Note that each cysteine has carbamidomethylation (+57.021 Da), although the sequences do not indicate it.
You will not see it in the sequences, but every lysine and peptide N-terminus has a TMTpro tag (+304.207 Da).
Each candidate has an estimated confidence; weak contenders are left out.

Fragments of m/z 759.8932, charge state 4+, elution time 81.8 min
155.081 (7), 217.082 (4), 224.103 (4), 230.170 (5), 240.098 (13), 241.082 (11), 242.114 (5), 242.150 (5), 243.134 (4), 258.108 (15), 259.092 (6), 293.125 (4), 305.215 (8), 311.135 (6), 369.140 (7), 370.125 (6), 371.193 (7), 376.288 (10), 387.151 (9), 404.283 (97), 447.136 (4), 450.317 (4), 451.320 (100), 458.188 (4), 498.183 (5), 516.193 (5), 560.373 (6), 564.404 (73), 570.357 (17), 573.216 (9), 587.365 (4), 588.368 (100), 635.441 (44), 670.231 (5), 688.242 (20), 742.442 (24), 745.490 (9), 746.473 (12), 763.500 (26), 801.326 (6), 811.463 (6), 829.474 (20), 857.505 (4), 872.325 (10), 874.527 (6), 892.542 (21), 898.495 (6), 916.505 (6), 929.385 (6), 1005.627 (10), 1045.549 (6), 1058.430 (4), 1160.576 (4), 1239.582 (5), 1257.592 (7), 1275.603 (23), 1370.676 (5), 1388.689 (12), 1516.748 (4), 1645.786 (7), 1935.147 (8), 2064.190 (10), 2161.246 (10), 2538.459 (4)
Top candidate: VPSPGSSEDDLQEEEQLEQAIK (prob. 0.99)
Modifications: only the fixed ones; Elemental formula: C117[13C]14H212N28[15N]4O49; Precursor mass error: +0.2 ppm; Share of listed intensity explained: 86%; Bonds covered: 17 of 21; Protein match: Secretogranin-2 (Scg2, P10362); Residues: 529-550; Organism: Rattus norvegicus; Observed mass: 3035.544 Da
Ion assignments: 155.081 is PG internal, 217.082 is SE internal, 224.103 is SPG-H2O internal, 240.098 is QE-H2O internal, 241.082 is EE-H2O internal, 242.114 is SPG internal, 242.150 is LQ internal, 243.134 is LE internal, 258.108 is QE internal, 259.092 is EE internal, 305.215 is tag ion, 369.140 is QEE-H2O internal, 371.193 is LQE internal, 376.288 is a1, 387.151 is QEE internal, 404.283 is b1, 447.136 is SEDD internal, 451.320 is y1, 458.188 is PGSSE internal, 516.193 is QEEE internal, 560.373 is a3, 564.404 is y2, 570.357 is b3-H2O, 573.216 is PGSSED internal, 588.368 is b3, 635.441 is y3, 742.442 is b5, 745.490 is y4-H2O, 746.473 is y4-NH3, 763.500 is y4, 811.463 is b6-H2O, 829.474 is b6, 874.527 is y5-H2O, 892.542 is y5, 898.495 is b7-H2O, 916.505 is b7, 1005.627 is y6, 1045.549 is b8, 1160.576 is b9, 1257.592 is b10-H2O, 1275.603 is b10, 1370.676 is b11-H2O, 1388.689 is b11, 1516.748 is b12, 1645.786 is b13

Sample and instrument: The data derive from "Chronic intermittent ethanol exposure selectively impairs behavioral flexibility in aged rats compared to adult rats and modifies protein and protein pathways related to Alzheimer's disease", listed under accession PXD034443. The sample is from Rattus norvegicus. Conditions of this sample: material: hippocampus; time: aged (70 weeks old at start); tmt mix: ethanol gavage and water gavage rats; fraction: 10. The proteins underwent trypsin digestion. Spectra were acquired on Q Exactive HF.